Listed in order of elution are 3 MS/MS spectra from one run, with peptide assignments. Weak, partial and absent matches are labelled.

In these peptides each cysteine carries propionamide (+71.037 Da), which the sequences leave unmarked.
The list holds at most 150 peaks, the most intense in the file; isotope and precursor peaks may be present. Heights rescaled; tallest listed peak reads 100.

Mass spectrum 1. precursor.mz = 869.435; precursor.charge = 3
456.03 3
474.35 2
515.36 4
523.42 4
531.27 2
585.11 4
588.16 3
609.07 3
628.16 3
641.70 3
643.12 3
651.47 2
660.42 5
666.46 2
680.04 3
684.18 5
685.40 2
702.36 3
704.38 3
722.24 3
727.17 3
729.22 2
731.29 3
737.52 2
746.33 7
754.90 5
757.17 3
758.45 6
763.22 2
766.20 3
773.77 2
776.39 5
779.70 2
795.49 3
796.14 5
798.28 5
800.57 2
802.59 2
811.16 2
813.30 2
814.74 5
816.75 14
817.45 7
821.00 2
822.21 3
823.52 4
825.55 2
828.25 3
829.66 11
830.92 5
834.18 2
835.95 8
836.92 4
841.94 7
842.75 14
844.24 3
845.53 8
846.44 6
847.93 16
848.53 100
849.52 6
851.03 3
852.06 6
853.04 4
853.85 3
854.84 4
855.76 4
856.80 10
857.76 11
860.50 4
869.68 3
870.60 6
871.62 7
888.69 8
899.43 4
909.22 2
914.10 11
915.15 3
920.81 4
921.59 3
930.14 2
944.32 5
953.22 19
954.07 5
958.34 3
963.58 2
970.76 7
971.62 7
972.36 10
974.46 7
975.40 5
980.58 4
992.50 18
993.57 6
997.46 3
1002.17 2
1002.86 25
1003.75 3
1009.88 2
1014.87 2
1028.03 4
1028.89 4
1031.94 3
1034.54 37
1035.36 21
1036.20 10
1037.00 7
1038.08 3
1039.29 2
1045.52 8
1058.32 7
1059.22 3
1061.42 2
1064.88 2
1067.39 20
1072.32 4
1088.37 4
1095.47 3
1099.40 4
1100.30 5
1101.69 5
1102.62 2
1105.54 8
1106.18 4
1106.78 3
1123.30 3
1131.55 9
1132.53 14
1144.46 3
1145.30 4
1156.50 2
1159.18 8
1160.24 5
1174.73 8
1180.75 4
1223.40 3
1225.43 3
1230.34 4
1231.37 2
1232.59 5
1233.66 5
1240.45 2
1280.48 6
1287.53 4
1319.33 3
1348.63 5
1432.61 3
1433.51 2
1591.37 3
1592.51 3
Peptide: TGGEEEVEAM(ox)KAALEAEGKEVLATK
Confidence: 99%
Other candidates: none
Share of listed intensity explained: 15%
Source protein: 5,10-methylenetetrahydrofolate reductase (CPZ25_011930, A0A4P9C970)
Protein positions: 36-60
Protein's organism: Eubacterium maltosivorans
Explained peaks:
  531.27 y5
  702.36 b7
  816.75 b16^2+ or y23^3+
  845.53 y8
  888.69 y17^2+
  953.22 y18^2+
  1002.86 y19^2+
  1045.52 y10
  1067.39 y20^2+
  1131.55 y21^2+
  1174.73 y11
  1432.61 b14
  1433.51 b14 13C

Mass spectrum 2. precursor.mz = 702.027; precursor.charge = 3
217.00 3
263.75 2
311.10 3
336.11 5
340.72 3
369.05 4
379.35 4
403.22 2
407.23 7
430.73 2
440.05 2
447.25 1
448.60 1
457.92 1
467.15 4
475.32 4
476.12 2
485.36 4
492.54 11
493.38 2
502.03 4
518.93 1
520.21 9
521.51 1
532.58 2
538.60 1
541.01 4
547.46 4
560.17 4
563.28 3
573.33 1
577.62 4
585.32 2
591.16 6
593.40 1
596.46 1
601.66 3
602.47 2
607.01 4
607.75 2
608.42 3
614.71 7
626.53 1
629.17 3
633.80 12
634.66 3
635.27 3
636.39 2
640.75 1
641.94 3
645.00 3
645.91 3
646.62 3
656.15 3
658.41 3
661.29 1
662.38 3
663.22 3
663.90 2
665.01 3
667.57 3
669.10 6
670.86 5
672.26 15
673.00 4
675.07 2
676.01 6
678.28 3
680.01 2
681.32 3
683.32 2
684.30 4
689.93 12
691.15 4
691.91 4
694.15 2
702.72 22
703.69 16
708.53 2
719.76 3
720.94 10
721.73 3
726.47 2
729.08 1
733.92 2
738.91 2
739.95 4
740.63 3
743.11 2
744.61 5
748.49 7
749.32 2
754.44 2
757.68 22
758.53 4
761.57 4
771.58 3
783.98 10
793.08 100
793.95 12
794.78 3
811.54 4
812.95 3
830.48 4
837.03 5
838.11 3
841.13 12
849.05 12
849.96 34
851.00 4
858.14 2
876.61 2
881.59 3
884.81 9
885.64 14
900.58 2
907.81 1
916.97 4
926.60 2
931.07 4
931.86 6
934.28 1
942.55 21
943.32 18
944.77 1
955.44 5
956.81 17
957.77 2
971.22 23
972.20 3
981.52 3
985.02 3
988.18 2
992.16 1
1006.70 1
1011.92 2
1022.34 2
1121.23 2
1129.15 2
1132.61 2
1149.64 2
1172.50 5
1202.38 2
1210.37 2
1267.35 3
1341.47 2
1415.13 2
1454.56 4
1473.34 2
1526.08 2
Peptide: YGDALAVASSADKTFSYIPK
Confidence: 99%
Other candidates: none
Share of listed intensity explained: 31%
Source protein: Phosphoserine aminotransferase (serC, A0A4P9CB50)
Protein positions: 113-132
Protein's organism: Eubacterium maltosivorans
Explained peaks:
  336.11 b3
  407.23 b4
  492.54 y8^2+
  520.21 y4 or b5
  591.16 b6
  672.26 y12^2+ or b7-H2O
  757.68 y14^2+
  783.98 b16-H2O^2+ or y15-H2O^2+
  793.08 y15^2+ or b16^2+
  884.81 y17^2+
  931.07 b18^2+
  942.55 y18^2+
  971.22 y19^2+

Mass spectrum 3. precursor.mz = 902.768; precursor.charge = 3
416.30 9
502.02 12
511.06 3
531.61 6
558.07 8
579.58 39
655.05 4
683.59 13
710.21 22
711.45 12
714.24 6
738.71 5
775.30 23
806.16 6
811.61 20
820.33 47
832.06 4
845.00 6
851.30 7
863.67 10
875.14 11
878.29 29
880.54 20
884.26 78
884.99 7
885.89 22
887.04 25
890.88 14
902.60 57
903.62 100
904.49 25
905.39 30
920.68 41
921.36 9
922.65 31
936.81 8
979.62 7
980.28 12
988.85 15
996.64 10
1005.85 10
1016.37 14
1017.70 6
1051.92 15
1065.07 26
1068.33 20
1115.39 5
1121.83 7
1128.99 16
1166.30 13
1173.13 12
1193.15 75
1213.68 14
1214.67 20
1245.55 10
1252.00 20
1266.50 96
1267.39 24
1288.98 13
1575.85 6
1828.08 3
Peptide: QLSSQGLSLNDYLGYMGSNVEQFR
Confidence: 60%
Other candidates: something unlisted (prob. 40%)
Explained peaks:
  416.30 b4
  579.58 y4
  710.21 b13^2+
  714.24 b7
  738.71 b14^2+
  775.30 y6-NH3
  811.61 b15-H2O^2+
  820.33 b15^2+
  885.89 b16^2+
  905.39 b17-H2O^2+
  1128.99 b21^2+
  1193.15 b22^2+
  1266.50 b23^2+
  1828.08 b17

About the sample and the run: Taxon: Eubacterium maltosivorans. Recorded for this sample: material: cells; time: late exponential phase. Digest: trypsin. MS/MS on LTQ Orbitrap, fragmentation by CID. The fragment scans are low resolution (about ±0.5 m/z).